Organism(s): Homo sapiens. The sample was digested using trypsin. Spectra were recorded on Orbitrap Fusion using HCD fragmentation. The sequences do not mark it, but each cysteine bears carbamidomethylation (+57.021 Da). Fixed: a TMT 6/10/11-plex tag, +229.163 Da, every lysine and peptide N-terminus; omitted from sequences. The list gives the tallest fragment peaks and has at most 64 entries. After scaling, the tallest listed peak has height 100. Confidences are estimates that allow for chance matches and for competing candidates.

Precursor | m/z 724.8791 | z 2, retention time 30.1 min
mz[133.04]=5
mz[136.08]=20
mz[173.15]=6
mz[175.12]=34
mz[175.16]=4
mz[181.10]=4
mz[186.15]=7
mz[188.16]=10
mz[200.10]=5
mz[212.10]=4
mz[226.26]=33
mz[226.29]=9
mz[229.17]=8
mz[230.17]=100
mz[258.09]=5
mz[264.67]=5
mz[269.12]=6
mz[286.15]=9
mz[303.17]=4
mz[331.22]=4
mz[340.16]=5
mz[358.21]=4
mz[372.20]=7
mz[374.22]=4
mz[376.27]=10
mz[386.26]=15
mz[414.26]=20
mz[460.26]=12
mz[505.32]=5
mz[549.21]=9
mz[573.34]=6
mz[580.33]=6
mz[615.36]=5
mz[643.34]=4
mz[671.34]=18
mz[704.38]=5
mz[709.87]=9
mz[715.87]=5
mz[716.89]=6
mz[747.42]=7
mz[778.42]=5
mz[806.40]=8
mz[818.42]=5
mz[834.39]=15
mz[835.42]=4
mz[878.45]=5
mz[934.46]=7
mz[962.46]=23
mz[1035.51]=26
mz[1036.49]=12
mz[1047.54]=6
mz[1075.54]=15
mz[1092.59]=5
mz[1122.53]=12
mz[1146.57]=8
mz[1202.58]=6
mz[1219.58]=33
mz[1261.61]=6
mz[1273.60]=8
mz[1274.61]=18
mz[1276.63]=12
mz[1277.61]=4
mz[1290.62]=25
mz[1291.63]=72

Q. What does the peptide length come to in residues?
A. Residue count: 10.

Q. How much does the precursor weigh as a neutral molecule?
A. A neutral mass of 1447.744 Da follows from (m/z − 1.00728) × 2.

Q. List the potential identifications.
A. PSPCYQLAQR
Reliability: very high
Alternatives: none

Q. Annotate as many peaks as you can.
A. [(230.17, "tag ion"), (175.12, "y1"), (1035.51, "y8"), (962.46, "b6"), (414.26, "b2"), (136.08, "Y immonium"), (671.34, "b4"), (1075.54, "b7"), (386.26, "a2"), (834.39, "b5"), (1122.53, "y9"), (286.15, "y2-NH3"), (549.21, "int(PCYQ)"), (1146.57, "b8"), (806.40, "a5"), (1047.54, "a7"), (615.36, "y5"), (133.04, "C(cam) immonium"), (778.42, "y6"), (715.87, "parent-H2O 2+"), (643.34, "a4"), (374.22, "y3"), (303.17, "y2")]

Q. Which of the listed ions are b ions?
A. b2, b4, b5, b6, b7 and b8.

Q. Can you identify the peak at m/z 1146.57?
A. That's b8 at m/z 1146.57, in other words the first 8 residues (PSPCYQLA), charge 1+.

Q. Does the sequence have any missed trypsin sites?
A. There are none.